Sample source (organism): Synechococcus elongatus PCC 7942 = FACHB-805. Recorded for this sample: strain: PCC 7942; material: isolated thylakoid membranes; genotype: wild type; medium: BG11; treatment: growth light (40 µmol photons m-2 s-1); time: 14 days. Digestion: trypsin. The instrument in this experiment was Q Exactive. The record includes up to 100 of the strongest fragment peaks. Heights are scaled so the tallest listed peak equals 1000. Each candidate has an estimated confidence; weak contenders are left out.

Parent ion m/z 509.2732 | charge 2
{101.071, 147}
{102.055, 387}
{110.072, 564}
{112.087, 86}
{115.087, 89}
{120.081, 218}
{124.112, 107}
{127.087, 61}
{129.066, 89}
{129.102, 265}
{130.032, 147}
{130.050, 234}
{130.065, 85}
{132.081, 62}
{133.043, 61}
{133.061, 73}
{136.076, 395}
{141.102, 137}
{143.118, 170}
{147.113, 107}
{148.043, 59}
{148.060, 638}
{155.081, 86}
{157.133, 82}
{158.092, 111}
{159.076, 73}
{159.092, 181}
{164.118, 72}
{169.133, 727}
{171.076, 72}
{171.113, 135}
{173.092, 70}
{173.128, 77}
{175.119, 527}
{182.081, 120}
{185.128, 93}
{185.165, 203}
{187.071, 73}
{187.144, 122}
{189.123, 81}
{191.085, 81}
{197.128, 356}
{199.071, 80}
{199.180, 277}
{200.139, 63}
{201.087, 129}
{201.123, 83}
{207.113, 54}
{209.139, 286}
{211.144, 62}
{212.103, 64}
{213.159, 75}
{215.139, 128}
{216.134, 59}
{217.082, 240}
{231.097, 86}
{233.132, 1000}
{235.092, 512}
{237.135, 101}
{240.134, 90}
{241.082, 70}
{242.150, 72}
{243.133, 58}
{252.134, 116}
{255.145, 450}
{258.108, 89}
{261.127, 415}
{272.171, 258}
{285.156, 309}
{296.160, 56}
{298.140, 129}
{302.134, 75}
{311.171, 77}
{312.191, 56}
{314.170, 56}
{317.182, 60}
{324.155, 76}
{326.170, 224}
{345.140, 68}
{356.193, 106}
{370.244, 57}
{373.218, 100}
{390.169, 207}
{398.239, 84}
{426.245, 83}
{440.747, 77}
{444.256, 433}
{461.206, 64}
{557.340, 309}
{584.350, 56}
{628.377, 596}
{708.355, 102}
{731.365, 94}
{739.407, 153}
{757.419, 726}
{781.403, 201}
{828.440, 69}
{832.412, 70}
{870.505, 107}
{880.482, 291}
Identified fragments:
y1 +R: 175.12
y2 +P: 272.17
y3 +T: 373.22
y4 +A: 444.26
y5 +I: 557.34
y6 +A: 628.38
y7 +E: 757.42
y8 +L: 870.51
b2 +M[+15.9949]L: 261.13
b3 +E: 390.17
b4 +A: 461.21
y1-NH3: 158.09
y2-NH3: 255.15
y3-NH3: 356.19
y4-H2O: 426.25
y7-H2O: 739.41
b2-CH4SO: 197.13
b3-CH4SO: 326.17
a2: 233.13
internal-LEA-H2O: 296.16
internal-LEA: 314.17
imm(E): 102.06
imm(R-NH3): 112.09
Suggested sequence: M[+15.9949]LEAIATPR (99%)
PTMs: oxidation on M1 | Elemental formula: C43H76N12O14S | Mass error: -0.6 ppm | Intensity explained: 39% | Bonds covered: 8 of 8 | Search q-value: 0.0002 | Precursor neutral mass: 1016.532 Da | Order not shown by the fragments: none